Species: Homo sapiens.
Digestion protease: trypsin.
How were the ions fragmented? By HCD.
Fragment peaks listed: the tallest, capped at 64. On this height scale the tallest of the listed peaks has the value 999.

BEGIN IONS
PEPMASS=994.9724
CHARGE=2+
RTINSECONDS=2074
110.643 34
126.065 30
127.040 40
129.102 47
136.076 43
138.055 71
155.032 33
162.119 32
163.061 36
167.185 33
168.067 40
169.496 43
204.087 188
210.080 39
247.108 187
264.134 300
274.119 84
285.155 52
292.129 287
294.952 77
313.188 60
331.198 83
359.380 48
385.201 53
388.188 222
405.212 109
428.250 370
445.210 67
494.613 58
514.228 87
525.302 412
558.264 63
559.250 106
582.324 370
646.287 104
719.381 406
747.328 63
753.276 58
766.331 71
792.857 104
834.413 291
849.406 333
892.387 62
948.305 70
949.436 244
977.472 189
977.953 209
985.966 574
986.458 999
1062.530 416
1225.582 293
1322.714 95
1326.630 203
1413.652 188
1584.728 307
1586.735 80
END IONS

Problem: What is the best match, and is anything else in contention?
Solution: QYLGNSTYLDDHGPPPSK
ID confidence: firm, 99%
Alternative assignments: none in contention

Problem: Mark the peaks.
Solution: 986.458 -> p-17^2+ | 985.966 -> p-18^2+ | 525.302 -> y5 | 719.381 -> y7 | 582.324 -> y6 | 428.250 -> y4 | 849.406 -> y16^2+ | 1584.728 -> y15 | 264.134 -> a2 | 1225.582 -> y11 | 834.413 -> y8 | 292.129 -> b2 | 949.436 -> y9 | 388.188 -> b3-17 | 1326.630 -> y12 | 1413.652 -> y13 | 405.212 -> b3 | 559.250 -> b5-17 | 646.287 -> b6-17 | 274.119 -> b2-18 | 331.198 -> y3 | 445.210 -> b4-17 | 558.264 -> b5-18 | 747.328 -> b7-17 | 313.188 -> y3-18 | 285.155 -> internal-LGN | 129.102 -> y1-18 | 136.076 -> imm(Y)